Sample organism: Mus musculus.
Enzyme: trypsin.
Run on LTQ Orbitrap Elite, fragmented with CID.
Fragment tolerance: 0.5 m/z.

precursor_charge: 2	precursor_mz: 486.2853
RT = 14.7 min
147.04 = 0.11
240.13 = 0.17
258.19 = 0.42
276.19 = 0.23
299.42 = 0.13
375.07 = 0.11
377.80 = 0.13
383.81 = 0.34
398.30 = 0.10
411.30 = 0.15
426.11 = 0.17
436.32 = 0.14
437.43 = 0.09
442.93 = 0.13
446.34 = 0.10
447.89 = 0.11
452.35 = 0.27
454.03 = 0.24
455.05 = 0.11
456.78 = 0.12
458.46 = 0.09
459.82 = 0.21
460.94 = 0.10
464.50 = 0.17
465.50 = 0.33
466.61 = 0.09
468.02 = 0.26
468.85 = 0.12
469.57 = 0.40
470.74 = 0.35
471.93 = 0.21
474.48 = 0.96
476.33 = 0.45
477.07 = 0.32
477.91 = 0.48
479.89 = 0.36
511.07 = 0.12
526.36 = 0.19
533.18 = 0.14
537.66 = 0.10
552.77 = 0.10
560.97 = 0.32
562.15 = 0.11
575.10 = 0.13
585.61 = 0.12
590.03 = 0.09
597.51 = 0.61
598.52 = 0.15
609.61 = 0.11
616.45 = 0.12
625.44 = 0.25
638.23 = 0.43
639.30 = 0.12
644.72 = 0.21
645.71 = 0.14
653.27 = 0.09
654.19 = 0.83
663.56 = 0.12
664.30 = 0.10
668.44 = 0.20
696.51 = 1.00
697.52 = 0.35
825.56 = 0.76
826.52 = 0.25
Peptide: [+57.0215]-RIAQAVEK (prob. 50%)
Precursor neutral mass: 970.556 Da
Assigned peaks:
147.04 y1
276.19 y2
299.42 a2 or b5++
398.30 b3
446.34 y4
477.07 precursor-H2O++
526.36 b4
597.51 b5
598.52 b5 iso1
696.51 b6
697.52 b6 iso1
825.56 b7
826.52 b7 iso1